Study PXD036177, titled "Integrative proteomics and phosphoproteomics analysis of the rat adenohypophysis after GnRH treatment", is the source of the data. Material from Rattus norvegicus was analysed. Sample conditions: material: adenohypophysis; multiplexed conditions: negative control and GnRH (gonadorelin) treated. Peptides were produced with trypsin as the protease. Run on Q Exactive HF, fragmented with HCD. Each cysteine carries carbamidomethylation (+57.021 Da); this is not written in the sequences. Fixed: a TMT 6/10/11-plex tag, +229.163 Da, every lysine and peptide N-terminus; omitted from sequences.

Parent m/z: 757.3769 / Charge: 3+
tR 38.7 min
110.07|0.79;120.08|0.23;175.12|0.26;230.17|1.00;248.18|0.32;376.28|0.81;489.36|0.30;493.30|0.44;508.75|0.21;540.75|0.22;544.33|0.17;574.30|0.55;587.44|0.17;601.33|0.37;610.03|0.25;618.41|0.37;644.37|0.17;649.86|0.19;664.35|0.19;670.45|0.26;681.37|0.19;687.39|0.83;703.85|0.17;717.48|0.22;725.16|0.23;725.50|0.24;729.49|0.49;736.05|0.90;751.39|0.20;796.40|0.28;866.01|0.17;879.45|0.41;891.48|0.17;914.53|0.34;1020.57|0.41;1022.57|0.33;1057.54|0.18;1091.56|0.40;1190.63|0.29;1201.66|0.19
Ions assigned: 376.28 [y1 +K], 681.37 [y3 +SW(+31.99)], 796.40 [y4 +D], 540.75 [y6(2+) +HM(+15.99)], 891.48 [b6], 1091.56 [b8 +AE], 1190.63 [b9 +V], 664.35 [b10(2+) +H], 879.45 [y5-64], 508.75 [y6-64(2+)], 736.05 [precursor-64(3+)], 110.07 [Imm-H], 120.08 [Imm-F], 230.17 [whole tag]
First choice: NTFLGEAEVHM(+15.99)DSW(+31.99)K - probable, 85%
PTMs: oxidation on M11 and dioxidation on W14
Molecular formula: C94[13C]8H154N22[15N]2O32S
Calculated monoisotopic mass: 2269.1091 Da
Share of listed intensity explained: 44%
Backbone bonds with an ion: 7 of 14
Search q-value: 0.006
From protein: Synaptotagmin-like protein 4 (Sytl4, Q8VHQ7)
Residues: 456-470
Species: Rattus norvegicus
Measured neutral mass: 2269.109 Da
Order not shown by the fragments: N1-E6, A7-E8, S13-W14